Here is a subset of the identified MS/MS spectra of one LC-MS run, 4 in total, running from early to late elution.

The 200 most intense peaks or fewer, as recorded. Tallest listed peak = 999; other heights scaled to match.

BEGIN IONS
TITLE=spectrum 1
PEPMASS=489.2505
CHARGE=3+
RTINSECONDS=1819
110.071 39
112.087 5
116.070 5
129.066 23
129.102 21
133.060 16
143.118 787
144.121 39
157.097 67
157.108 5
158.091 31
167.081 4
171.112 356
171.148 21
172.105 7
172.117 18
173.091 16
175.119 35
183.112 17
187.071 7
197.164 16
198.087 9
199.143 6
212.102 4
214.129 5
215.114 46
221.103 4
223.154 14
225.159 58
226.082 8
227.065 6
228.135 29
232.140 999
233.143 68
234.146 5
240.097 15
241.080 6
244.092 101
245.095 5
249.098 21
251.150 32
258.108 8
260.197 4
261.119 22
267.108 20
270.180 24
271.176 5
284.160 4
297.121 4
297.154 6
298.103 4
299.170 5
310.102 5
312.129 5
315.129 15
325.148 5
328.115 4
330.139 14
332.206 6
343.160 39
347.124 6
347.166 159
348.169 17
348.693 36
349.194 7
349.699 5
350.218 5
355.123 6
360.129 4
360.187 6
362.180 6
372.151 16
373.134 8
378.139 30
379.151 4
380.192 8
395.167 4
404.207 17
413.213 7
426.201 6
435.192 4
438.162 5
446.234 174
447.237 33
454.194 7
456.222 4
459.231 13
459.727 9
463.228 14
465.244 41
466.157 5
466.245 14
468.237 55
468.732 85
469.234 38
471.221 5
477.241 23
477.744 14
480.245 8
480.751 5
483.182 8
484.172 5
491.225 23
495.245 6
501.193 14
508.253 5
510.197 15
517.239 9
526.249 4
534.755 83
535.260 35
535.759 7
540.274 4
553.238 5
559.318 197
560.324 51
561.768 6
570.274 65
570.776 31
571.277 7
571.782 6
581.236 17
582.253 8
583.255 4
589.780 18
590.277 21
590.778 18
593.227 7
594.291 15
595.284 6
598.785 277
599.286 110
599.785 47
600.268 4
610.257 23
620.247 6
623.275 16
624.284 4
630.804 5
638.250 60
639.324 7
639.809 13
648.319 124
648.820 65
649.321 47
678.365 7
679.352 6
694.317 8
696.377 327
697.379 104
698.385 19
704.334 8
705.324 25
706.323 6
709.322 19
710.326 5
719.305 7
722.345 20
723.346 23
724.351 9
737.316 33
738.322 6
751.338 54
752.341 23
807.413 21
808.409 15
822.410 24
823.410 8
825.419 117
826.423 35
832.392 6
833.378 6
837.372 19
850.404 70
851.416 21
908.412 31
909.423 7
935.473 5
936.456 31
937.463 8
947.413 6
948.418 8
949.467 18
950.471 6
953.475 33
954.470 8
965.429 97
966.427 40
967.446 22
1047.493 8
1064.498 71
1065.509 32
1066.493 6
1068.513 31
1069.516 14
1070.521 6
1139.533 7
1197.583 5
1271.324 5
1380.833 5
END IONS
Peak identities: 110.071 immonium H | 112.087 immonium R-NH3 | 129.066 internal GA | 129.102 internal VG-CO | 143.118 a2+ | 144.121 a2+ 13C | 157.097 internal VG | 157.108 y1-H2O+ | 158.091 y1-NH3+ | 171.112 b2+ | 171.148 internal VV-CO | 172.117 b2+ 13C | 175.119 y1+ | 187.071 internal AD | 199.143 internal VV | 214.129 y2-H2O+ | 215.114 y2-NH3+ | 223.154 internal HL-CO | 228.135 internal VGA | 232.140 y2+ | 233.143 y2+ 13C | 234.146 y2+ 13C2 | 240.097 internal QE-H2O | 244.092 internal DQ | 245.095 internal DQ 13C | 249.098 internal EH-H2O | 251.150 internal HL | 258.108 internal QE | 267.108 internal EH | 270.180 b3+ | 315.129 internal ADQ | 330.139 y3-NH3+ | 343.160 internal VGAD | 347.166 y3+ | 348.169 y3+ 13C | 348.693 y6++ | 349.194 y6++ 13C | 349.699 y6++ 13C2 | 350.218 internal HLV | 355.123 internal DQE-H2O | 362.180 internal EHL-H2O | 372.151 internal GADQ | 373.134 internal DQE | 380.192 internal EHL | 395.167 internal QEH | 404.207 y7-H2O++ | 413.213 y7++ | 446.234 y4+ | 447.237 y4+ 13C | 465.244 internal HLVN(+0.98) | 466.245 internal HLVN(+0.98) 13C | 468.237 y8-H2O++ | 468.732 y8-NH3++ | 469.234 y8-NH3++ 13C | 477.241 y8++ | 477.744 y8++ 13C | 508.253 internal QEHL | 510.197 internal DQEH | 534.755 y9++ | 535.260 y9++ 13C | 535.759 y9++ 13C2 | 559.318 y5+ | 560.324 y5+ 13C | 570.274 y10++ | 570.776 y10++ 13C | 571.277 y10++ 13C2 | 571.782 y10++ 13C3 | 589.780 y11-H2O++ | 590.277 y11-NH3++ | 590.778 y11-NH3++ 13C | 598.785 y11++ | 599.286 y11++ 13C | 599.785 y11++ 13C2 | 639.809 y12-NH3++ | 648.319 y12++ | 648.820 y12++ 13C | 649.321 y12++ 13C2 | 679.352 y6-NH3+ | 696.377 y6+ | 697.379 y6+ 13C | 698.385 y6+ 13C2 | 807.413 y7-H2O+ | 808.409 y7-H2O+ 13C | 825.419 y7+ | 826.423 y7+ 13C | 935.473 y8-H2O+ | 936.456 y8-NH3+ | 937.463 y8-NH3+ 13C | 953.475 y8+ | 954.470 y8+ 13C | 1068.513 y9+ | 1069.516 y9+ 13C | 1070.521 y9+ 13C2 | 1139.533 y10+
Potential peptides:
  AVVGADQEHLVN(+0.98)GR, 0.99
Precursor error: -1.7 ppm
Organism: Homo sapiens

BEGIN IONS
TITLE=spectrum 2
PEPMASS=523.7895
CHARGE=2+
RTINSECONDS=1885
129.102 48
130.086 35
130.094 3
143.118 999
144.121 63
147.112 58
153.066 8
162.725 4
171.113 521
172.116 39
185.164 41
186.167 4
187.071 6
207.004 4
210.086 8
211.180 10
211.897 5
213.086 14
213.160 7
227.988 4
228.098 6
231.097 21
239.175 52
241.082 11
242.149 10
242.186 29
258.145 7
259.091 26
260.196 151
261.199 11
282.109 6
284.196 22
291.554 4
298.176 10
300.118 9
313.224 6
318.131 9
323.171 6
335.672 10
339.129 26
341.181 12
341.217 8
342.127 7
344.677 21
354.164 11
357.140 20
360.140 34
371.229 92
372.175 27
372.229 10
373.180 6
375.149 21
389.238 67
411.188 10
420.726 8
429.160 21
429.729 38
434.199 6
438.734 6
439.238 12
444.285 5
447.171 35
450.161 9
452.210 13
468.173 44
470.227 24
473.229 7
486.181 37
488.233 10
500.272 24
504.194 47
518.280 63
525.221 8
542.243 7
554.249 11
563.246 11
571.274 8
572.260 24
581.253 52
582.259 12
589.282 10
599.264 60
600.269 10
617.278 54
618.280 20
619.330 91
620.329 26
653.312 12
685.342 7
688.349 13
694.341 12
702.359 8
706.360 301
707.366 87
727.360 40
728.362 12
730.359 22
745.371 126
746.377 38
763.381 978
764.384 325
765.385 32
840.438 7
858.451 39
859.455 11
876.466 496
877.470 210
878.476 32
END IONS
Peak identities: 129.102 y1-H2O+ | 130.086 y1-NH3+ | 143.118 a1+ | 144.121 a1+ 13C | 147.112 y1+ | 171.113 b1+ | 172.116 b1+ 13C | 213.086 internal TE-H2O | 231.097 internal TE | 241.082 internal EE-H2O | 242.186 y2-H2O+ | 258.145 internal LGS | 259.091 internal EE | 260.196 y2+ | 261.199 y2+ 13C | 284.196 b2+ | 300.118 internal STE-H2O | 313.224 a3+ | 318.131 internal STE | 341.217 b3+ | 342.127 internal TEE-H2O | 344.677 y6-H2O++ | 354.164 internal EEL-H2O | 360.140 internal TEE | 371.229 y3-H2O+ | 372.175 internal EEL | 372.229 y3-H2O+ 13C | 373.180 internal EEL 13C | 375.149 internal GSTE | 389.238 y3+ | 429.729 y8-H2O++ | 438.734 y8++ | 447.171 internal STEE | 500.272 y4-H2O+ | 518.280 y4+ | 619.330 y5+ | 620.329 y5+ 13C | 688.349 y6-H2O+ | 706.360 y6+ | 707.366 y6+ 13C | 745.371 y7-H2O+ | 746.377 y7-H2O+ 13C | 763.381 y7+ | 764.384 y7+ 13C | 765.385 y7+ 13C2 | 858.451 y8-H2O+ | 859.455 y8-H2O+ 13C | 876.466 y8+ | 877.470 y8+ 13C | 878.476 y8+ 13C2
Potential peptides:
  (+42.01)-KLGSTEELK, 0.99
Precursor error: -1.0 ppm

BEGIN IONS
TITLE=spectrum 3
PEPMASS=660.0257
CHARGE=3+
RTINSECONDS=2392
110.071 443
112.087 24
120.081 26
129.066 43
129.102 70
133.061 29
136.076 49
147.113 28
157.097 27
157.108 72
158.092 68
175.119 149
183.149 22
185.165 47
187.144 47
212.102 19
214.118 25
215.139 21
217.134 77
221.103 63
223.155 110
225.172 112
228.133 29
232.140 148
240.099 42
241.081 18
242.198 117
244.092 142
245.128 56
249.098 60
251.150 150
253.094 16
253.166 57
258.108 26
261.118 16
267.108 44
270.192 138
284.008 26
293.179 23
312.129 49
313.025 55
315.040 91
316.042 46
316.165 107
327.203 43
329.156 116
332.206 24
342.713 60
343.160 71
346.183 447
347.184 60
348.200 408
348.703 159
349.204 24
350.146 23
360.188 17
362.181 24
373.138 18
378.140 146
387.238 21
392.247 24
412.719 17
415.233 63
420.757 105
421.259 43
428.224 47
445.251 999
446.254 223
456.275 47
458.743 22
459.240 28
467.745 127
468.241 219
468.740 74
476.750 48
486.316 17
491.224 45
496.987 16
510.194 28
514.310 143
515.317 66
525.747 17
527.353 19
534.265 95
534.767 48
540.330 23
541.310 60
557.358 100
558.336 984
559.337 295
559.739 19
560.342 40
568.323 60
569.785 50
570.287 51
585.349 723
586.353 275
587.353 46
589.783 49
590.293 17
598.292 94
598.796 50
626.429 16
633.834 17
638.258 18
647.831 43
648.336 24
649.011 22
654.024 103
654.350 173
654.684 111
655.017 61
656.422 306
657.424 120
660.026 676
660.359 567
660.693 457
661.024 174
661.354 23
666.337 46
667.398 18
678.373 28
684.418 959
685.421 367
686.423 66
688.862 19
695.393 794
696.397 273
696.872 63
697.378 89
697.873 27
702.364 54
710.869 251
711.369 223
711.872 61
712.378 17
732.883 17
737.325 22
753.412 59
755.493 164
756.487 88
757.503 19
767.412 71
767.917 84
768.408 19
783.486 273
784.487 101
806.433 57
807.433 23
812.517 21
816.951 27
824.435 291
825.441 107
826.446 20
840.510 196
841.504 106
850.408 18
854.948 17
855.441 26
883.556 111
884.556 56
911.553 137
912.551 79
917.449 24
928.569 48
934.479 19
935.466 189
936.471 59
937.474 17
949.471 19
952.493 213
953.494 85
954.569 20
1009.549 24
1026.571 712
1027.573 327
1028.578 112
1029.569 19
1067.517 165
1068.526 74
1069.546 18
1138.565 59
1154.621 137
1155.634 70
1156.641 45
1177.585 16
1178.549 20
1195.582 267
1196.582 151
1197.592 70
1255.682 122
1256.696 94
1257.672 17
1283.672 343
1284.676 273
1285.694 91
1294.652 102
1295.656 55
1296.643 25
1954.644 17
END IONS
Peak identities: 110.071 immonium H | 112.087 immonium R-NH3 | 120.081 immonium F | 129.066 internal GA | 129.102 internal VG-CO | 157.097 internal VG | 157.108 y1-H2O+ | 158.092 y1-NH3+ | 175.119 y1+ | 214.118 internal VN | 217.134 internal PF-CO | 223.155 internal HL-CO | 228.133 internal VGA | 232.140 y2+ | 240.099 internal QE-H2O | 242.198 a2+ | 244.092 internal DQ | 245.128 internal PF | 249.098 internal EH-H2O | 251.150 internal HL | 253.166 b2-NH3+ | 258.108 internal QE | 267.108 internal EH | 270.192 b2+ | 293.179 b5++ | 316.165 internal PFA | 327.203 internal LVN | 329.156 y3-NH3+ | 342.713 b6++ | 343.160 internal VGAD | 346.183 y3+ | 347.184 y3+ 13C | 348.200 y6++ | 348.703 y6++ 13C | 349.204 y6++ 13C2 | 392.247 b7++ | 412.719 y7++ | 415.233 internal PFAV | 420.757 b8++ | 421.259 b8++ 13C | 428.224 y4-NH3+ | 445.251 y4+ | 446.254 y4+ 13C | 456.275 b9++ | 467.745 y8-H2O++ | 468.241 y8-NH3++ | 468.740 y8-NH3++ 13C | 476.750 y8++ | 486.316 a4+ | 510.194 internal DQEH | 514.310 b4+ | 515.317 b4+ 13C | 525.747 y9-NH3++ | 534.265 y9++ | 534.767 y9++ 13C | 541.310 y5-NH3+ | 557.358 a5+ | 558.336 y5+ | 559.337 y5+ 13C | 560.342 y5+ 13C2 | 568.323 b5-NH3+ | 569.785 y10++ | 570.287 y10++ 13C | 585.349 b5+ | 586.353 b5+ 13C | 587.353 b5+ 13C2 | 589.783 y11-NH3++ | 598.292 y11++ | 598.796 y11++ 13C | 647.831 y12++ | 648.336 y12++ 13C | 654.024 parent-H2O+++ | 654.350 parent-NH3+++ | 654.684 parent-NH3+++ 13C | 655.017 parent-NH3+++ 13C2 | 656.422 a6+ | 657.424 a6+ 13C | 660.026 parent+++ | 660.359 parent+++ 13C | 660.693 parent+++ 13C2 | 661.024 parent+++ 13C3 | 678.373 y6-NH3+ | 684.418 b6+ | 685.421 b6+ 13C | 686.423 b6+ 13C2 | 695.393 y6+ | 696.397 y6+ 13C | 710.869 b13++ | 711.369 b13++ 13C | 711.872 b13++ 13C2 | 712.378 b13++ 13C3 | 732.883 y14++ | 755.493 a7+ | 767.412 b14++ | 767.917 b14++ 13C | 783.486 b7+ | 784.487 b7+ 13C | 806.433 y7-H2O+ | 807.433 y7-H2O+ 13C | 812.517 a8+ | 816.951 b15++ | 824.435 y7+ | 825.441 y7+ 13C | 826.446 y7+ 13C2 | 840.510 b8+ | 854.948 y16++ | 911.553 b9+ | 912.551 b9+ 13C | 934.479 y8-H2O+ | 935.466 y8-NH3+ | 936.471 y8-NH3+ 13C | 937.474 y8-NH3+ 13C2 | 952.493 y8+ | 953.494 y8+ 13C | 1009.549 b10-NH3+ | 1026.571 b10+ | 1027.573 b10+ 13C | 1028.578 b10+ 13C2 | 1067.517 y9+ | 1068.526 y9+ 13C | 1138.565 y10+ | 1154.621 b11+ | 1155.634 b11+ 13C | 1156.641 b11+ 13C2 | 1178.549 y11-NH3+ | 1195.582 y11+ | 1196.582 y11+ 13C | 1197.592 y11+ 13C2 | 1255.682 a12+ | 1256.696 a12+ 13C | 1283.672 b12+ | 1284.676 b12+ 13C | 1294.652 y12+ | 1295.656 y12+ 13C
Potential peptides:
  RIPFAVVGADQEHLVNGR, 0.99
Precursor error: +0.4 ppm
Organism: Homo sapiens

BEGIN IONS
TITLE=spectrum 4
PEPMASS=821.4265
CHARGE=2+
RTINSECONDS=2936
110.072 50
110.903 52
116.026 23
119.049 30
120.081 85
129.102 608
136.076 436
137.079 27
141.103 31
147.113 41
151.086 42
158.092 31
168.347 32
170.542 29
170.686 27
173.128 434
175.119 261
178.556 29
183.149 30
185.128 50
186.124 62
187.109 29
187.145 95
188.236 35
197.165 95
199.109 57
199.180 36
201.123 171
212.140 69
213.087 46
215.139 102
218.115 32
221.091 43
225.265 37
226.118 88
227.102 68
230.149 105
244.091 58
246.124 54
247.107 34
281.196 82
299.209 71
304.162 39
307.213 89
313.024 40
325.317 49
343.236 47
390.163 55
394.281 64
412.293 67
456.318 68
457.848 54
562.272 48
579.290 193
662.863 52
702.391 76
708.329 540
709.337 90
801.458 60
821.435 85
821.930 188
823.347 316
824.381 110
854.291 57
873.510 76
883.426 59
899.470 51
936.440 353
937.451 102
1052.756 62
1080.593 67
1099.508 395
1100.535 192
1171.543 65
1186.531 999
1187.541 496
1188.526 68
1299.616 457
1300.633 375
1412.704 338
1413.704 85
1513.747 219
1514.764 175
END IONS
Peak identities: 120.081 immonium F | 136.076 immonium Y | 137.079 immonium Y 13C | 158.092 y1-NH3+ | 173.128 internal IS-CO | 175.119 y1+ | 187.145 internal TI-CO | 201.123 internal IS | 212.140 b2-H2O+ | 215.139 internal TI | 230.149 b2+ | 304.162 y2+ | 343.236 b3+ | 456.318 b4+ | 579.290 y4+ | 708.329 y5+ | 709.337 y5+ 13C | 823.347 y6+ | 936.440 y7+ | 937.451 y7+ 13C | 1099.508 y8+ | 1186.531 y9+ | 1187.541 y9+ 13C | 1299.616 y10+ | 1412.704 y11+ | 1413.704 y11+ 13C | 1513.747 y12+
Potential peptides:
  KTIISYIDEQFER, 0.99
Precursor error: -1.5 ppm
Organism: Homo sapiens

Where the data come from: Sample origin: Homo sapiens. Ions fragmented via HCD.